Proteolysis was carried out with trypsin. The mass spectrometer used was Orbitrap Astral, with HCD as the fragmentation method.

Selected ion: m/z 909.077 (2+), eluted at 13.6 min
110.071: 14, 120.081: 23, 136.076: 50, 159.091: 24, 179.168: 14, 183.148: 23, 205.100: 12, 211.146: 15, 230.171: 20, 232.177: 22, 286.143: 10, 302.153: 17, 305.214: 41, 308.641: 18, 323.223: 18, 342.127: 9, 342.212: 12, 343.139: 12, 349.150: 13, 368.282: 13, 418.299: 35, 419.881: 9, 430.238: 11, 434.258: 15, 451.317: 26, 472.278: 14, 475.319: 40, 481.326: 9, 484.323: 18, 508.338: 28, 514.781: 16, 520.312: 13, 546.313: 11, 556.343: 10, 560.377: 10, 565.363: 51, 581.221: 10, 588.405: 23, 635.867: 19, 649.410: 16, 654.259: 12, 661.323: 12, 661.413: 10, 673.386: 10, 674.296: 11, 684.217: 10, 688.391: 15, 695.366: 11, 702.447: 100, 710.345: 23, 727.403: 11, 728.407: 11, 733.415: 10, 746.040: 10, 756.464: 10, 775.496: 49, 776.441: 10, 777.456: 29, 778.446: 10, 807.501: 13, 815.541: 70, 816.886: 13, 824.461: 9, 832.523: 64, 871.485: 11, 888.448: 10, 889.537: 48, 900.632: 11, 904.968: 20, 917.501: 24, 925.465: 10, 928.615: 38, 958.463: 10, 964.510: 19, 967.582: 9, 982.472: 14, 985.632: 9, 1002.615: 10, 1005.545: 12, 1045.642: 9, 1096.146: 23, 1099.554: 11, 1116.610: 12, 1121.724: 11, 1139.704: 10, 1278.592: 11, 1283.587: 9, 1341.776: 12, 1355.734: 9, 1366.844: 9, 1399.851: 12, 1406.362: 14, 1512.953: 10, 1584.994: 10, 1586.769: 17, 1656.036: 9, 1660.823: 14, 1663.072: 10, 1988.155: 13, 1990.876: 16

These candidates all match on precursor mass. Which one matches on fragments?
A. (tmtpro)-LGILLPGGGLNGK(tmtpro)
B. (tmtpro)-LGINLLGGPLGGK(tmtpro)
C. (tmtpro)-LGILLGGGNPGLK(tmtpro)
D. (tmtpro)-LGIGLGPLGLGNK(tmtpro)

(B)
How many b and y ions does each candidate match? 7 for A, 17 for B, 10 for C and 9 for D.

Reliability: 99%
Peak labels:
- 702.447: b4
- 815.541: b5
- 832.523: y6
- 565.363: y3
- 775.496: y5
- 889.537: y7
- 305.214: intact tag
- 475.319: b2
- 928.615: b6
- 418.299: b1
- 508.338: y2
- 451.317: y1
- 588.405: b3
- 1399.851: y12
- 1002.615: y8
- 661.413: y4-NH3
- 1139.704: b9
- 1366.844: b12
- 985.632: b7